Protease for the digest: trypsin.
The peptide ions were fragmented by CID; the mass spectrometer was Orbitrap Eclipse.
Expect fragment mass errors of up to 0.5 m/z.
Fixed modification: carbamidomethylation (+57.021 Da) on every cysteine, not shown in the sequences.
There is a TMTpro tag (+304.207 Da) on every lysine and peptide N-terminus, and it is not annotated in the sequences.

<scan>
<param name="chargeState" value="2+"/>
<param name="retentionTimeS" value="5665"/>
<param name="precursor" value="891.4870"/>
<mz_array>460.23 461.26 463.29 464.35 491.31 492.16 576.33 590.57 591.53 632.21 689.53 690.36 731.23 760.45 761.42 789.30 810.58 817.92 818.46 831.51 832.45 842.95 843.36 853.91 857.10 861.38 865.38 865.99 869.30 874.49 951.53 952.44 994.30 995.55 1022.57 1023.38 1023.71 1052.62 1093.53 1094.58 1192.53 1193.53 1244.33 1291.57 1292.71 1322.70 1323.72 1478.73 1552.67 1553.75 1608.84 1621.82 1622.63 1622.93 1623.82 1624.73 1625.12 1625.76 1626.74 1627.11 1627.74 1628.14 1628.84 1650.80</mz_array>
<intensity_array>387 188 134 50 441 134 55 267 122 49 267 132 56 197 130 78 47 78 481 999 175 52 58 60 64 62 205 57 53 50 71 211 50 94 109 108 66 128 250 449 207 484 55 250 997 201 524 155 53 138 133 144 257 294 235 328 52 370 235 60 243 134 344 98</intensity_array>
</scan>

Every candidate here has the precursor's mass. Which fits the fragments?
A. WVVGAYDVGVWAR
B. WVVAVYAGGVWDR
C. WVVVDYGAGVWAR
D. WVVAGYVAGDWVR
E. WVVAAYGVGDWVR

It is E, WVVAAYGVGDWVR. b and y ions that find a matching peak: 7 for A, 9 for B, 7 for C, 12 for D and 15 for E.

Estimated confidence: 0.99
Annotation: y3 at 460.23 | y5 at 632.21 | y6 at 731.23 | y8 at 951.53 | y9 at 1022.57 | y10 at 1093.53 | y11 at 1192.53 | y12 at 1291.57 | b1 at 491.31 | b3 at 689.53 | b4 at 760.45 | b5 at 831.51 | b10 at 1322.70 | a1 at 463.29 | b1+i at 492.16 | b3+i at 690.36 | b5+i at 832.45